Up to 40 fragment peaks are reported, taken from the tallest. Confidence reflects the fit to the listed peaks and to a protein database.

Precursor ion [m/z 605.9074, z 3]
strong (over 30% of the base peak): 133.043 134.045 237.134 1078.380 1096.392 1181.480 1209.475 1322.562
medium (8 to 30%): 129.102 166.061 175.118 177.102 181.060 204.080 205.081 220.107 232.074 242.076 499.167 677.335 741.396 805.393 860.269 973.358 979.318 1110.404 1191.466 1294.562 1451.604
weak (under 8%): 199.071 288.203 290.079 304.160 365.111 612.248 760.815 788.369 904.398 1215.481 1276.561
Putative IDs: {"VHTEC(cam)C(cam)HGDLLEC(cam)AD": 0.99}
Chemical formula: C71H110N22O28S3; Precursor error: -1.0 ppm; Matched intensity: 72%; From protein: Albumin (ALB, P02768); Residues: 265-279; Order taken from the database: V1-H2, T3-D9
Ions assigned:
b10 1209.475
b9 1096.392
b2 237.134
b11 1322.562
b9-H2O 1078.380
y1 134.045
immonium C(cam) 133.043
a10 1181.480
b12 1451.604
y2 205.081
b10-H2O 1191.466
a11 1294.562
C(cam)A-CO internal 204.080
C(cam)A internal 232.074
y3 365.111
EC(cam) internal 290.079

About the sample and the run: Sampled organism(s): Homo sapiens. Conditions of this sample: material: cerebrospinal fluid. Protease: trypsin. The instrument used was Q Exactive. Charge deconvolution was applied to those fragments whose charge was readable.